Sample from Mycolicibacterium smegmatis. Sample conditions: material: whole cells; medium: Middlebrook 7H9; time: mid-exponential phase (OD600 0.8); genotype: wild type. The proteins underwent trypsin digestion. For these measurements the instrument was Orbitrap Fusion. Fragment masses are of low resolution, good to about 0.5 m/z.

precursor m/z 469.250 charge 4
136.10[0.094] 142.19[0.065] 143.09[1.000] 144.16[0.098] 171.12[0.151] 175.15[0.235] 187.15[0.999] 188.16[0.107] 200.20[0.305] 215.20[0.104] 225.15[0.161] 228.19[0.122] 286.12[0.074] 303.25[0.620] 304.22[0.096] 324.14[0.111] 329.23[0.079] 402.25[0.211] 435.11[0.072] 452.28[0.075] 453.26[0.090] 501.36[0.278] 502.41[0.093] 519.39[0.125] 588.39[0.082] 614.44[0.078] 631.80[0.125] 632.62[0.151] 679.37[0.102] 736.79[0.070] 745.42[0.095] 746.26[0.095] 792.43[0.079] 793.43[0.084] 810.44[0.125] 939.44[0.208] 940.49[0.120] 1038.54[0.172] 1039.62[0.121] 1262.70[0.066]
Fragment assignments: y1 +R (175.15), y2 +K (303.25), y4 +TD (519.39), y5(2+) +Q (324.14), y6 +Y (810.44), y7 +E (939.44), y8 +V (1038.54), y9(2+) +H (588.39), y10 +S (1262.70), y10(2+) (631.80), y12(2+) +NI (745.42), b2 +GI (171.12), b11(2+) (614.44), y2-17 (286.12), y4-18 (501.36), y6-18 (792.43), y11-18(2+) (679.37), a2 (143.09), imm Y (136.10), y4-18+i (502.41), y7+i (940.49), y8+i (1039.62)
Top hit: GITINISHVEYQTDKR
ID confidence: 0.99
Elemental formula: C81H132N24O27
Calculated monoisotopic mass: 1872.9694 Da
Cleavages seen: 11 of 15
Source protein: Elongation factor Tu (tuf, A0QS98)
Species: Mycolicibacterium smegmatis
Precursor neutral mass: 1872.971 Da
Residues whose order the peaks leave open: G1-I2, T3-I4, N5-I6, T13-D14